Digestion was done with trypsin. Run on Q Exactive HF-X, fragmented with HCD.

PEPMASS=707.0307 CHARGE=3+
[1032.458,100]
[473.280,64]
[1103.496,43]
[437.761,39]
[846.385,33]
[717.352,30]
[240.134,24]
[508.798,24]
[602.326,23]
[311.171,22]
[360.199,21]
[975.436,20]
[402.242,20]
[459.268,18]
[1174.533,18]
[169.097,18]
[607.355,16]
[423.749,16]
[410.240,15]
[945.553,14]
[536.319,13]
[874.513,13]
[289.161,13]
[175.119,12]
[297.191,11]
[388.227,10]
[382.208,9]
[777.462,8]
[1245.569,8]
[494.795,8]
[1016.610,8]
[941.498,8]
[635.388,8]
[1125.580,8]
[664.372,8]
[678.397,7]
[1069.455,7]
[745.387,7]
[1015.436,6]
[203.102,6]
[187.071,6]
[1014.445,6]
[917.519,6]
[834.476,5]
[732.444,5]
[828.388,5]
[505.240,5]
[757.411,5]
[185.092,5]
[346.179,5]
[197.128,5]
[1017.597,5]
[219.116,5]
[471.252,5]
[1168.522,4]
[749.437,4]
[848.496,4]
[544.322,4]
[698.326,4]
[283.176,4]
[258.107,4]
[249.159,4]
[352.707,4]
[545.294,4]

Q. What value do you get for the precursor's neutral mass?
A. It comes to 2118.070 Da, via (m/z − 1.00728) × 3.

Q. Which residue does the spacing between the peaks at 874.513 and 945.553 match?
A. Difference 71.040, in line with alanine (A) (residue mass 71.037).

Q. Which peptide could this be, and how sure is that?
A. VPAKPAAAPAAAAGEEDELANR
Posterior probability: 98%

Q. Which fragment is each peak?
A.
175.119 → y1
289.161 → y2
360.199 → y3
473.280 → y4
602.326 → y5
717.352 → y6
975.436 → y8
1032.458 → y9
1103.496 → y10
1174.533 → y11
1245.569 → y12
197.128 → b2
635.388 → b7
402.242 → b9^2
874.513 → b10
437.761 → b10^2
945.553 → b11
508.798 → b12^2
828.388 → y7-H2O
1014.445 → y9-H2O
1015.436 → y9-NH3
698.326 → y14-H2O^2
169.097 → int(PA)
187.071 → int(GE)
240.134 → int(PAA)
258.107 → int(AGE)
297.191 → int(PAK)
311.171 → int(PAAA)
382.208 → int(PAAAA)
536.319 → int(PAKPAA)

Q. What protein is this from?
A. Uncharacterized protein (Esi_0279_0008, D7FUT2), residues 181 to 202.

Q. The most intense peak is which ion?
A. At m/z 1032.458: y9, corresponding to the last 9 residues (GEEDELANR), charge 1+.